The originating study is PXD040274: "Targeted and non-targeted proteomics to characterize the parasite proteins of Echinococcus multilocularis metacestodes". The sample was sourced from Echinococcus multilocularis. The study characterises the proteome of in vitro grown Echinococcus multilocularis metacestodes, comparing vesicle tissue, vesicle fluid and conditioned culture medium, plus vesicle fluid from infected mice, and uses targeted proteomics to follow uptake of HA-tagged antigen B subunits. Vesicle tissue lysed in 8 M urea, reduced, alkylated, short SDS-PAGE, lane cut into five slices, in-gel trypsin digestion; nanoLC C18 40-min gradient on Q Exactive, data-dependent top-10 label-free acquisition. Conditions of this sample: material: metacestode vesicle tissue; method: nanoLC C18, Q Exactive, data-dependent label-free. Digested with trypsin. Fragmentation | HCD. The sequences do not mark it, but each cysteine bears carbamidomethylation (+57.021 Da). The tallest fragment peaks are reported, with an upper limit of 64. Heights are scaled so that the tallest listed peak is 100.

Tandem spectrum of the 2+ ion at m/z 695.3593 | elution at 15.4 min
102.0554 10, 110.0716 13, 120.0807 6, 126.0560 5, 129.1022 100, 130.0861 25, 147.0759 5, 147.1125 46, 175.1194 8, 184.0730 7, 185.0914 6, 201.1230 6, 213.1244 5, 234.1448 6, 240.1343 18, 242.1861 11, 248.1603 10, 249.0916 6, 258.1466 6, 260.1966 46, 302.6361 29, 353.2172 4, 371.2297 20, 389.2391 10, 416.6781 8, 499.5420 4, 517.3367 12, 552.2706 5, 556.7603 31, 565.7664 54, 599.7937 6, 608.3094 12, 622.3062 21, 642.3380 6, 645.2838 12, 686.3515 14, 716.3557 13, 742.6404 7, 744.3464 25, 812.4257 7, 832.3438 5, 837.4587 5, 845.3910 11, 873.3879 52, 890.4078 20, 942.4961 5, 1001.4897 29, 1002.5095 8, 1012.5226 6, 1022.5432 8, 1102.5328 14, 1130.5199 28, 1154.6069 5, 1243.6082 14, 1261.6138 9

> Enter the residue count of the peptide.
Residue count: 11.

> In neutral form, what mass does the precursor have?
Neutral mass = 2 × (m/z − 1.00728) = 1388.704 Da.

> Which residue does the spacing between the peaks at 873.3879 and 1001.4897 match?
With a residue mass of 128.0950, lysine (K) matches the gap of 128.1018.

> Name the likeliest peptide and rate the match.
* ACREQVEKELK (99%)

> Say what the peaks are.
- y1-18, 129.1022
- b9^2, 565.7664
- b7, 873.3879
- y1, 147.1125
- y2, 260.1966
- b9-18^2, 556.7603
- b8, 1001.4897
- b9, 1130.5199
- y1-17, 130.0861
- b6, 744.3464
- b10^2, 622.3062
- y3-18, 371.2297
- EK-18 internal, 240.1343
- a9, 1102.5328
- precursor-18^2, 686.3515
- b10, 1243.6082
- y4, 517.3367
- b5, 645.2838
- y2-18, 242.1861
- a7, 845.3910
- imm E, 102.0554
- y3, 389.2391
- EK internal, 258.1466

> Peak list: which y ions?
y1, y2, y3 and y4.

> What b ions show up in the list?
b5, b6, b7, b8, b9 and b10.